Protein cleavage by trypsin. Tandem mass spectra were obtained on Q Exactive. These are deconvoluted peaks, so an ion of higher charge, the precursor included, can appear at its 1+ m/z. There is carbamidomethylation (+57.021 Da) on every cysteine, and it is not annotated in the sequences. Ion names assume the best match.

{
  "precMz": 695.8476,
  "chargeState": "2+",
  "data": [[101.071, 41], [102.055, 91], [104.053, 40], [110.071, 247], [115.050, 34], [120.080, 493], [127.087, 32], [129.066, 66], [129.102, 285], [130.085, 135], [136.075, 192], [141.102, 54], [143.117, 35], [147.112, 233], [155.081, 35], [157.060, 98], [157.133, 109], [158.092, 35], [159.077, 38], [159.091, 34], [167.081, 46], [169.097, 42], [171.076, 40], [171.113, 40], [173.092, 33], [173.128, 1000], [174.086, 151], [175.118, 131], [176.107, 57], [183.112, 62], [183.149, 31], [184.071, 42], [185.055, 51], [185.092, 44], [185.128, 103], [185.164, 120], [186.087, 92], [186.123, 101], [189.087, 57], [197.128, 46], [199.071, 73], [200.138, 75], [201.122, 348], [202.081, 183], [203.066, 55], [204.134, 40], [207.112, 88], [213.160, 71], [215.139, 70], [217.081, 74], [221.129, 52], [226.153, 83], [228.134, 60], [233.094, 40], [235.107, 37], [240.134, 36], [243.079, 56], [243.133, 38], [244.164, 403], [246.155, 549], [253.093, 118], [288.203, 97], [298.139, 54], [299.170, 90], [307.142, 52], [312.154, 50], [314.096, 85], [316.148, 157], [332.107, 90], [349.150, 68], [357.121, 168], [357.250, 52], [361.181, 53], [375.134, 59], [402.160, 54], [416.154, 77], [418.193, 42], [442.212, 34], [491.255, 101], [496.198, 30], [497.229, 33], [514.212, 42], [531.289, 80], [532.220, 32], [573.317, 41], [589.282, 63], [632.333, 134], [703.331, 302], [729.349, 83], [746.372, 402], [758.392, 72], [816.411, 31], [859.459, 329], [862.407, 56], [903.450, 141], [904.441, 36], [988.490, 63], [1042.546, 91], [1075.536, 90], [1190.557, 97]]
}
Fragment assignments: 147.112 = y1, 244.164 = y2, 357.250 = y3, 573.317 = y5, 758.392 = y7, 1042.546 = y10, 202.081 = b2, 349.150 = b3, 129.102 = y1-H2O, 130.085 = y1-NH3, 226.153 = y2-H2O, 184.071 = b2-H2O, 185.055 = b2-NH3, 174.086 = a2, 102.055 = imm. E, 120.080 = imm. F
Putative peptide: NSFGNLNASEIPK
Posterior probability: 90%
Other contenders: nothing close
PTMs: none
Calculated monoisotopic mass: 1389.6888 Da
Precursor mass error: -5.9 ppm
Protein match: Ptm1 protein (DASC09_057380, A0AAV5QV63)
Protein positions: 184-196
Order not shown by the fragments: N1-S2, G4-L6, N7-A8, S9-E10